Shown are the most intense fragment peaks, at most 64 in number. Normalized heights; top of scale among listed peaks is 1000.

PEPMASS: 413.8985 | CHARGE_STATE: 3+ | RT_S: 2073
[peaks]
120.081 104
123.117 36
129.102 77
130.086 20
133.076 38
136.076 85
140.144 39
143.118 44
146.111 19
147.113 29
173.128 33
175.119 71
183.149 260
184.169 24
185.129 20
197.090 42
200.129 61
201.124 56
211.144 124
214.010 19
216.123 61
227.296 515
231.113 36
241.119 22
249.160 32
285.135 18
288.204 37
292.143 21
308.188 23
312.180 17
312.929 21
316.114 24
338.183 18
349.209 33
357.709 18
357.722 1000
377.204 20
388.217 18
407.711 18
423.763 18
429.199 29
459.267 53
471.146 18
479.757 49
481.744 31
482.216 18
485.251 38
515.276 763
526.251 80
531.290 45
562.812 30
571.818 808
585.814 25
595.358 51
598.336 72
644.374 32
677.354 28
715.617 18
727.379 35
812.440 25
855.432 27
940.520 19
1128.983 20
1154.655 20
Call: PLAEDVRGNLR
How sure: 99%
Formula: C52H90N18O17
Calculated mass: 1238.6731 Da
Matched intensity: 64%
Protein's organism: Homo sapiens
Peak annotations: 175.12 y(1), 183.15 a(2), 185.13 int LA, 211.14 b(2), 288.20 y(2), 308.19 y(5)++, 316.11 int AED, 349.21 y(6)-NH3++, 357.72 y(6)++, 429.20 int LAED, 459.27 y(4), 479.76 y(8)++, 515.28 y(9)++, 526.25 b(5), 562.81 y(10)-H2O++, 571.82 y(10)++, 598.34 y(5)-NH3, 812.44 y(7)-NH3

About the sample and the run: Derived from Homo sapiens. The digestion used trypsin. The mass spectrometer used was Orbitrap Exploris 480, with HCD as the fragmentation method.